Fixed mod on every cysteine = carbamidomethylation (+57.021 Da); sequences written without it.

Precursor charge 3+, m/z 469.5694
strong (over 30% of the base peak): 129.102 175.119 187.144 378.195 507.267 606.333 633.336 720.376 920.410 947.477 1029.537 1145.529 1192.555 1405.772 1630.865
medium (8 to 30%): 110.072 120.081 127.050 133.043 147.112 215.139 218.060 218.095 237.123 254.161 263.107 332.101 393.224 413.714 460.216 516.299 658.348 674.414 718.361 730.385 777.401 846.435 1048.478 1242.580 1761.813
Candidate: TLNMTTSPEEKR [very likely]
Elemental formula: C57H99N17O22S
Precursor error: -0.5 ppm
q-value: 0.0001
Source protein: GMP synthase [glutamine-hydrolyzing] (GMPS, P49915)
Position in protein: 326-337
Organism: Homo sapiens
Measured neutral mass: 1405.686 Da
Peak annotations: [(175.119, "y1"), (187.144, "a2"), (215.139, "b2"), (460.216, "b4"), (658.348, "y5"), (846.435, "y7"), (947.477, "y8"), (1192.555, "y10")]

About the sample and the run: The material is from Homo sapiens. The sample: strain: HCT116; material: cells; treatment: DSP crosslinking; extract: immunoprecipitation, on-bead tryptic digest. The digesting enzyme was trypsin. MS/MS acquired on Q Exactive Plus. Fragment m/z values are singly charged equivalents where a charge could be assigned, and as recorded otherwise.